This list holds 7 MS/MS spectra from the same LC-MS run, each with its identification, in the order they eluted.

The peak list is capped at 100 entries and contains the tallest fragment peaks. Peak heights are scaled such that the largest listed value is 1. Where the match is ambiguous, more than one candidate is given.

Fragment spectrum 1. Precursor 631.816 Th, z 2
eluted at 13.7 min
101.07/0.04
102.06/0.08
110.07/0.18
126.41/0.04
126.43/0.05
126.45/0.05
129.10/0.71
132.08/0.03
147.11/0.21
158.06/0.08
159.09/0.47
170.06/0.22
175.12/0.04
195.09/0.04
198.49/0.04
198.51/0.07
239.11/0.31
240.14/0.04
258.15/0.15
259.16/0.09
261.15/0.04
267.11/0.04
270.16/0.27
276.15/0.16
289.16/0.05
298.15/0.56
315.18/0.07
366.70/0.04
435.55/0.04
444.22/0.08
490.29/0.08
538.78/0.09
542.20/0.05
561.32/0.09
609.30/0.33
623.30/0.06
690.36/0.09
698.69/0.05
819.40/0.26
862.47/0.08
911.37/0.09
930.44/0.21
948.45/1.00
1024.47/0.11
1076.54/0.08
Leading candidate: WKEEEATIEK - firm, 99%
Source protein: Obg-like ATPase 1 (SMACR_04940, A0A8S8ZFH1)
Protein's organism: Sordaria macrospora
Measured neutral mass: 1261.617 Da
Termini: one end was not made by the enzyme
Assignments: immonium E = 102.06; y1-H2O = 129.10; y1 = 147.11; immonium W = 159.09; y2-H2O = 258.15; y2 = 276.15; b2-NH3 = 298.15; b2 = 315.18; b3 = 444.22; y4 = 490.29; y9++ = 538.78; y5 = 561.32; precursor-NH3++ = 623.30; y6 = 690.36; y7 = 819.40; y8-H2O = 930.44; y8 = 948.45; y9 = 1076.54

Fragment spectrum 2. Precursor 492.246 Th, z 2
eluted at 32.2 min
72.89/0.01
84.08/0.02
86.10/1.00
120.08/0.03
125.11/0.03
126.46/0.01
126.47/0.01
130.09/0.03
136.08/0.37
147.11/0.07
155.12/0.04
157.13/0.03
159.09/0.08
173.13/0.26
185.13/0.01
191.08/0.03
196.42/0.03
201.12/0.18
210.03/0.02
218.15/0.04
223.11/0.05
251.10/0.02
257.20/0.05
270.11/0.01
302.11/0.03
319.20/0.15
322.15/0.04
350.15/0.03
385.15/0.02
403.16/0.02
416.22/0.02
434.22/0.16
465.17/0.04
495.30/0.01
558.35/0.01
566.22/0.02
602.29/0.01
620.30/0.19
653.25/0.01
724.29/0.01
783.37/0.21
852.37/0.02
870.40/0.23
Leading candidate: LSYWDTAK - firm, 99%
Source protein: Beta-glucosidase cel3A (SMACR_05638, A0A8S8ZIP8)
Protein's organism: Sordaria macrospora
Measured neutral mass: 982.477 Da
Termini: one end was not made by the enzyme
Assignments: immonium K-NH3 = 84.08; immonium L/I = 86.10; y1-NH3 = 130.09; immonium Y = 136.08; y1 = 147.11; immonium W = 159.09; a2 = 173.13; b2 = 201.12; y2 = 218.15; internal SY-CO = 223.11; internal SY = 251.10; internal WD = 302.11; y3 = 319.20; internal YW-CO = 322.15; internal YW = 350.15; internal WDT-H2O = 385.15; internal WDT = 403.16; y4-H2O = 416.22; y4 = 434.22; internal YWD = 465.17; internal YWDT = 566.22; y5-H2O = 602.29; y5 = 620.30; y6 = 783.37; y7 = 870.40

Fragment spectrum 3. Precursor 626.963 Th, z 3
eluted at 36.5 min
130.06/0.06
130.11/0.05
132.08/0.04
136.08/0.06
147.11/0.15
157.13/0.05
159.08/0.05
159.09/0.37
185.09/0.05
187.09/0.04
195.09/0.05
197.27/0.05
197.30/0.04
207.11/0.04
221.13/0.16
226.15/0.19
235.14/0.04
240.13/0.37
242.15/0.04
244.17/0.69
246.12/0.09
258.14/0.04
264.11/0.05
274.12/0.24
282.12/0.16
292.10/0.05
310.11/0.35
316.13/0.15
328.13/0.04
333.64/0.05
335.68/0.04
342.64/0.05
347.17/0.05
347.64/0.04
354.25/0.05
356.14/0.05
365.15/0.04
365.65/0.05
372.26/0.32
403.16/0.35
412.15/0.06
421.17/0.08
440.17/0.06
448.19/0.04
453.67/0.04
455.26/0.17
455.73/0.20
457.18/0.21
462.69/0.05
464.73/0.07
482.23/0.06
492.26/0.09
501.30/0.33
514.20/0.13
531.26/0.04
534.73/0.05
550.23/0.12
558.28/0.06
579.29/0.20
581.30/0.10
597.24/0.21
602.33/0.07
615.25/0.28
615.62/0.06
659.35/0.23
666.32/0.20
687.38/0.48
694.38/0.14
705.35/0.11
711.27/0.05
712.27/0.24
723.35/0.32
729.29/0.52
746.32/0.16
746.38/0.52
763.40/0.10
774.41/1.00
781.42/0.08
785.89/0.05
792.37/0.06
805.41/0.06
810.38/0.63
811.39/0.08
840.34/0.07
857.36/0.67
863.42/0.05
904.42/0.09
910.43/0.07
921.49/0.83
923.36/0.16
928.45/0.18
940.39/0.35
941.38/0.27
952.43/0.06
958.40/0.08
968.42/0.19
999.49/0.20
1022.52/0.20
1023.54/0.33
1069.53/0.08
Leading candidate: N(+0.98)GHFGTNQTFSWEKPK - firm, 99%
Source protein: S-adenosylmethionine synthase (SMACR_04316, A0A8S8ZY57)
Protein's organism: Sordaria macrospora
Measured neutral mass: 1877.867 Da
Assignments: y1 = 147.11; internal GT = 159.08; immonium W = 159.09; internal GH = 195.09; y2-H2O = 226.15; internal EK-H2O = 240.13; y4-H2O++ = 242.15; y2 = 244.17; internal SW-CO = 246.12; internal EK = 258.14; internal SW = 274.12; a3 = 282.12; b3-H2O = 292.10; b3 = 310.11; internal WE = 316.13; y5-NH3++ = 335.68; y3-H2O = 354.25; b7-H2O++ = 356.14; b7++ = 365.15; y3 = 372.26; internal SWE = 403.16; b4 = 457.18; y4 = 501.30; b5 = 514.20; internal FSWE = 550.23; b6-H2O = 597.24; b6 = 615.25; y5 = 687.38; b7-H2O = 711.27; b7-NH3 = 712.27; b7 = 729.29; y6 = 774.41; b8-NH3 = 840.34; b8 = 857.36; y7 = 921.49; b9-H2O = 940.39; b9-NH3 = 941.38; b9 = 958.40; y8 = 1022.52

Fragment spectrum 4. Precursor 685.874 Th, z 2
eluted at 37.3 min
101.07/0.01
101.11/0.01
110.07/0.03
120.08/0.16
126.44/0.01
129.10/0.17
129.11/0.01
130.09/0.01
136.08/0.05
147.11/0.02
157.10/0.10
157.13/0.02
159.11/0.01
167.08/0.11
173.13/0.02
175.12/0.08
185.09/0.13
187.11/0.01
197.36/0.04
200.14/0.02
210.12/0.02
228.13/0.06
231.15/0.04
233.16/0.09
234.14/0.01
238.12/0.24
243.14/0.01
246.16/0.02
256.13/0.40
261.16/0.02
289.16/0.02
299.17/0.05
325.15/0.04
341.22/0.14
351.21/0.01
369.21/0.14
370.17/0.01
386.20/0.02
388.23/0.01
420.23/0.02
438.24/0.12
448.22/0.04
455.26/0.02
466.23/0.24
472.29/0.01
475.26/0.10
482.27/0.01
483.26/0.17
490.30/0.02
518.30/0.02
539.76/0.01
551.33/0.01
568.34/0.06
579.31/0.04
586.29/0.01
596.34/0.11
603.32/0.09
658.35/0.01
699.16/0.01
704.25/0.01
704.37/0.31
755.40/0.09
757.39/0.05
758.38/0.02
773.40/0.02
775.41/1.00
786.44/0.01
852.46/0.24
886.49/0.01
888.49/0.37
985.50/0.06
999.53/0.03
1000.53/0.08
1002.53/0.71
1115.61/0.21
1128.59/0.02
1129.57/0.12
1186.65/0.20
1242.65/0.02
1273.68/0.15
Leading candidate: PSALNIATQSVNR - firm, 99%
Source protein: Tubulin-specific chaperone A (SMACR_04584, A0A8S9A5S3)
Protein's organism: Sordaria macrospora
Measured neutral mass: 1369.733 Da
Termini: one end was not made by the enzyme
Assignments: immonium Q = 101.07; immonium R = 129.11; a2 = 157.10; internal SV-CO = 159.11; b2-H2O = 167.08; y1 = 175.12; b2 = 185.09; internal SV = 187.11; a3 = 228.13; b3-H2O = 238.12; b3 = 256.13; y2 = 289.16; internal ALN = 299.17; a4 = 341.22; b4-H2O = 351.21; b4 = 369.21; internal SALN = 386.20; y3 = 388.23; a5 = 455.26; b5-NH3 = 466.23; y4 = 475.26; b5 = 483.26; a6 = 568.34; b6-NH3 = 579.31; y5-NH3 = 586.29; b6 = 596.34; y5 = 603.32; y6 = 704.37; y7-H2O = 757.39; y7-NH3 = 758.38; y7 = 775.41; y8 = 888.49; y9-NH3 = 985.50; y9 = 1002.53; y10 = 1115.61; y11 = 1186.65; y12 = 1273.68

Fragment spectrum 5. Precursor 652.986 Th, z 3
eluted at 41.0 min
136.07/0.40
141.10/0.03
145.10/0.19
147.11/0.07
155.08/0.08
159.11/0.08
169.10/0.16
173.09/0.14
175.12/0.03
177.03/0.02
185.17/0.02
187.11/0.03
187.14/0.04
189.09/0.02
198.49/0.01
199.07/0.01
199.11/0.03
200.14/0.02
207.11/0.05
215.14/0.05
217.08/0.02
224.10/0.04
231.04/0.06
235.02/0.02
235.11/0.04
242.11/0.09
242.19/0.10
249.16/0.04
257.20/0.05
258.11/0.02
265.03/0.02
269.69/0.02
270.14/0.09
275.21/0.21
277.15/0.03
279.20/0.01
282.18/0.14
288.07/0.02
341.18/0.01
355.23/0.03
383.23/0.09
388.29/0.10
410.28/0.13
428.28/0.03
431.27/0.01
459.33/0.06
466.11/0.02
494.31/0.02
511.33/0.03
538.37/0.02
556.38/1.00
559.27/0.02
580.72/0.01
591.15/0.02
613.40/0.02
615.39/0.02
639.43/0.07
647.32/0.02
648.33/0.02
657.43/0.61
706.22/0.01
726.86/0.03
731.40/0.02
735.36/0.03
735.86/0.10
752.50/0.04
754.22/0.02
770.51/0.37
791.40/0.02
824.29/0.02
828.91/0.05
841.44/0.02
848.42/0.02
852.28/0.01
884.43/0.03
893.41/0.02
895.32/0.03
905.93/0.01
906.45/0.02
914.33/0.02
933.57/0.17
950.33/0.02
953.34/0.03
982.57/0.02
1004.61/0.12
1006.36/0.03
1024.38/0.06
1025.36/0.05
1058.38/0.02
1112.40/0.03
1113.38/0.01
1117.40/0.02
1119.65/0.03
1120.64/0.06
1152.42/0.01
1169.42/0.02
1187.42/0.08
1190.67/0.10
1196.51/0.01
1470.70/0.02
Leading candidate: ATSVC(+305.07)ADAYLTPAIKK - good, 90%
Source protein: 5-oxoprolinase (SMACR_03136, A0A8S8ZXX1)
Protein's organism: Sordaria macrospora
Measured neutral mass: 1955.936 Da
Assignments: internal PA-CO = 141.10; a2 = 145.10; y1 = 147.11; b2-H2O = 155.08; internal SV-CO = 159.11; internal PA = 169.10; b2 = 173.09; internal SV = 187.11; internal LT-CO = 187.14; internal TS = 189.09; internal TP = 199.11; internal AY-CO = 207.11; internal LT = 215.14; internal AY = 235.11; b3-H2O = 242.11; internal IK = 242.19; internal YL-CO = 249.16; y2-H2O = 257.20; internal ADA = 258.11; internal TPA = 270.14; y2 = 275.21; internal YL = 277.15; internal PAI = 282.18; b4-H2O = 341.18; internal LTPA = 383.23; y3 = 388.29; internal PAIK = 410.28; y4 = 459.33; y5 = 556.38; y6-H2O = 639.43; precursor-NH3+++ = 647.32; y6 = 657.43; y7-H2O = 752.50; y7 = 770.51; y14-NH3++ = 884.43; b15++ = 905.93; y8 = 933.57; b7 = 953.34; y9 = 1004.61; b8-H2O = 1006.36; b8 = 1024.38; y10 = 1119.65; b9-H2O = 1169.42; b9 = 1187.42; y11 = 1190.67

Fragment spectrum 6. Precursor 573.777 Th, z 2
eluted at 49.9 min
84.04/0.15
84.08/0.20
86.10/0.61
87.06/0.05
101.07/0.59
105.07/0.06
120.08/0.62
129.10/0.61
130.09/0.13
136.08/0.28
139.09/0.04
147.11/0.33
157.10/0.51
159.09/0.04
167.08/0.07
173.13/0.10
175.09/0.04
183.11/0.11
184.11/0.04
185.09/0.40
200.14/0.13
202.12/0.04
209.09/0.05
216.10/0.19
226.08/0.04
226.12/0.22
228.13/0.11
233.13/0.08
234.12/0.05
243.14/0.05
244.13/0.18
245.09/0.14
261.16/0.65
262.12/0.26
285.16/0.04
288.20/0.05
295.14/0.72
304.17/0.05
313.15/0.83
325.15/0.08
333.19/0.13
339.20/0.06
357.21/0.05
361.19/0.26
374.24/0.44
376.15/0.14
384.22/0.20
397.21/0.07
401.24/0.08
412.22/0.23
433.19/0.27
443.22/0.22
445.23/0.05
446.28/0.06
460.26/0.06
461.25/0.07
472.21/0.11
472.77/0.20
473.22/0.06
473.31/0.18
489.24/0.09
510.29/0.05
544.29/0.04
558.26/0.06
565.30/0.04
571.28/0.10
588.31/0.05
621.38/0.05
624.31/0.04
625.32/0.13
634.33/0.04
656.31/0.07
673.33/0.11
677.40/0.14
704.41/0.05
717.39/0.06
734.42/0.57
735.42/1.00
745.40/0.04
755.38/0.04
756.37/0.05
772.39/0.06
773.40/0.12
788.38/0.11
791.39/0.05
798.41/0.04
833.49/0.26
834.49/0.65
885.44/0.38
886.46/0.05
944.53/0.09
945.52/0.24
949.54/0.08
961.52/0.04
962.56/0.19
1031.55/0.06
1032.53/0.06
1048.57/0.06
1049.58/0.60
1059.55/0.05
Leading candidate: FNPYDLYSK - good, 95%
Source protein: Inositol oxygenase (SMACR_07955, A0A8S8ZPM4)
Protein's organism: Sordaria macrospora
Measured neutral mass: 1145.539 Da
Termini: one end was not made by the enzyme
Assignments: immonium K-NH3 = 84.08; immonium L/I = 86.10; immonium N = 87.06; immonium F = 120.08; y1-H2O = 129.10; y1-NH3 = 130.09; immonium Y = 136.08; y1 = 147.11; a2 = 234.12; b2-NH3 = 245.09; b2 = 262.12; y3 = 397.21; y7++ = 443.22; y4 = 510.29; y5 = 625.32; y6 = 788.38; y7 = 885.44

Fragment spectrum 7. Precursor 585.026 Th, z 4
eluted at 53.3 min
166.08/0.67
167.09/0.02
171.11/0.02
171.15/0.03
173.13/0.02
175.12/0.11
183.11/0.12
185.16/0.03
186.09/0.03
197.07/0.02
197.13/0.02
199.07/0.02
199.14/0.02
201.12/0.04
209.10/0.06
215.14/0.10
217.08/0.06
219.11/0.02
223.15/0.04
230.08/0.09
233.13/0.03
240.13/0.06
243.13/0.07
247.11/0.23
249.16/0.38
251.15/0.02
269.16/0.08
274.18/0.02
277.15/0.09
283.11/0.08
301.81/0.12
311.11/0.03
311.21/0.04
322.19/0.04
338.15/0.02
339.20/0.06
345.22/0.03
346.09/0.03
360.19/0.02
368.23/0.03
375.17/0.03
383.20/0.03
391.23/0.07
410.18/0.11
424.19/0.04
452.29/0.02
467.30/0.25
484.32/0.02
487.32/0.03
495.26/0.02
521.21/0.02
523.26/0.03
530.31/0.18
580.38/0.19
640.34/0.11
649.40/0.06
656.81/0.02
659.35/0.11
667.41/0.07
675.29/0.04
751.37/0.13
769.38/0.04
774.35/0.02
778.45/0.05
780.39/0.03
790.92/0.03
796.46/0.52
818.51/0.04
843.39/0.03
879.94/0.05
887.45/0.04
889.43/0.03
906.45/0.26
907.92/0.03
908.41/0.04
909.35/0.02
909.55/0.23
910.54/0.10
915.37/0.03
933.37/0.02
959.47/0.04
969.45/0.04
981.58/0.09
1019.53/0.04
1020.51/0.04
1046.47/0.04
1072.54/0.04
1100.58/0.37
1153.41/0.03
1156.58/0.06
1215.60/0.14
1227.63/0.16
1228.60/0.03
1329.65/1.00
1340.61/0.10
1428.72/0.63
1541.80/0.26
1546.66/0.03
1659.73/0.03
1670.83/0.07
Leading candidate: VM(+15.99)YLEDDDIAHIHEGSLNIH - firm, 99%
Source protein: glutamine--fructose-6-phosphate transaminase (isomerizing) (SMACR_00314, A0A8S9A5X9)
Protein's organism: Sordaria macrospora
Measured neutral mass: 2336.075 Da
Termini: one end was not made by the enzyme
Assignments: b2-CH4SO = 183.11; a2 = 219.11; y4-NH3++ = 240.13; b2 = 247.11; y2-H2O = 251.15; y2 = 269.16; y3 = 383.20; b3 = 410.18; a4 = 495.26; b4 = 523.26; y6 = 640.34; y7-H2O = 751.37; y7 = 769.38; y15++ = 843.39; y8-NH3 = 889.43; y8 = 906.45; y16++ = 907.92; y9 = 1019.53; b9-CH4SO = 1046.47; y10 = 1156.58; y11 = 1227.63

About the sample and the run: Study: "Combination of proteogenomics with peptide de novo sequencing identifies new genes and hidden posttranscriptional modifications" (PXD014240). Species of origin: Sordaria macrospora. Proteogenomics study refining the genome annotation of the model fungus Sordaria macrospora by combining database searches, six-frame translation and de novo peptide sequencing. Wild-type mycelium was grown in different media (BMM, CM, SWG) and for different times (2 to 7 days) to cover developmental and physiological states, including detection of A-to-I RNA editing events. Cleavage enzyme: trypsin.